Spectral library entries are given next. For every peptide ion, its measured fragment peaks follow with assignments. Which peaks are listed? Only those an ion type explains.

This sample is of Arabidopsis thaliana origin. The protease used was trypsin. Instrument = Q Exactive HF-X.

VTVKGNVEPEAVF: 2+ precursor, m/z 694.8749
102.056 21 imm. E / 120.081 25 imm. F / 166.087 25 y_1 / 173.129 8 a_2 / 201.123 12 b_2
265.155 29 y_2 / 298.140 66 int(PEA) / 356.145 8 int(EPE) / 397.208 16 int(PEAV) / 414.235 19 b_8^2
562.286 10 y_5 / 599.347 9 b_6 / 698.419 21 b_7 / 809.451 12 b_8-18 / 827.462 100 b_8
1053.551 12 b_10 / 1124.592 27 b_11
Confidence: 99%

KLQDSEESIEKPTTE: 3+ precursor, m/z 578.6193
102.056 58 imm. E / 130.050 30 y_1-18 / 148.061 67 y_1 / 171.113 8 int(PT-28) / 173.129 40 int(SI-28)
181.097 8 int(PT-18) / 199.072 10 int(SE-18) / 199.108 14 int(PT) / 201.124 10 int(SI) / 215.140 6 int(IE-28)
217.082 8 int(SE) / 226.156 5 int(KP) / 231.098 15 y_2-18 / 240.135 21 int(EK-18) / 242.186 6 b_2
243.134 5 int(IE) / 244.093 6 int(QD) / 249.108 34 y_2 / 258.145 9 int(EK) / 282.145 15 int(PTT-18)
300.156 9 int(PTT) / 353.218 8 b_3-17 / 370.245 15 b_3 / 409.218 6 y_7^2 / 428.251 6 int(KPTT)
429.199 8 y_4-18 / 447.209 100 y_4 / 460.168 8 int(QDSE) / 485.270 15 b_4 / 554.294 9 b_5-18
557.294 11 y_5-18 / 572.305 10 b_5 / 575.304 34 y_5 / 683.337 9 b_6-18 / 686.339 23 y_6-18
701.347 43 b_6 / 704.347 77 y_6 / 812.382 7 b_7-18 / 817.432 16 y_7 / 830.389 39 b_7
899.411 39 b_8-18 / 904.461 16 y_8 / 917.423 47 b_8 / 1030.504 6 b_9 / 1159.552 11 b_10
Confidence: 99%

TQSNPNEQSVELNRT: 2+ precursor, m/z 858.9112
212.103 18 b_2-18 / 230.114 72 b_2 / 317.146 21 b_3 / 390.210 14 y_3 / 413.175 15 b_4-18
469.205 14 int(PNEQ) / 503.295 16 y_4 / 632.337 37 y_5 / 643.823 15 y_11^2 / 731.409 14 y_6
818.437 49 y_7 / 946.492 25 y_8 / 1189.578 14 y_10 / 1268.635 17 y_11-18 / 1286.637 100 y_11
1487.706 36 y_13
Confidence: 99%